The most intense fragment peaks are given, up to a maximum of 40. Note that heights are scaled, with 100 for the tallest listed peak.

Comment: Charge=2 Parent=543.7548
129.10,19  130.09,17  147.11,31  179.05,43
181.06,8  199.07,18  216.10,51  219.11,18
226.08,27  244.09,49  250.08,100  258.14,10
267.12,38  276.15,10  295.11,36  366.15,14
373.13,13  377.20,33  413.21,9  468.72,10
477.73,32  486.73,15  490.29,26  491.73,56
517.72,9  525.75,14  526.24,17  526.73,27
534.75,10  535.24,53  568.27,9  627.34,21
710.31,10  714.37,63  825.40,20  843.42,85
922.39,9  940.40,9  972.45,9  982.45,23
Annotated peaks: {"147.11": "y1", "276.15": "y2", "377.20": "y3", "490.29": "y4", "627.34": "y5", "714.37": "y6", "843.42": "y7", "972.45": "y8", "486.73": "y8++", "244.09": "b2", "373.13": "b3", "710.31": "b6", "940.40": "b8", "129.10": "y1-H2O", "130.09": "y1-NH3", "258.14": "y2-H2O", "825.40": "y7-H2O", "413.21": "y7-H2O++", "477.73": "y8-H2O++", "226.08": "b2-H2O", "922.39": "b8-H2O", "216.10": "a2", "534.75": "prec-H2O++", "535.24": "prec-NH3++"}
Sequence: NEESHLTEK
Confidence: 0.99
Not ruled out: -
Share of listed intensity explained: 59%
From protein: Protein kintoun (DNAAF2, Q9NVR5)
Residues: 687-695
Neutral mass: 1085.495 Da

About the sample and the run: The sample analysed here came from Homo sapiens. Fragmentation type: HCD.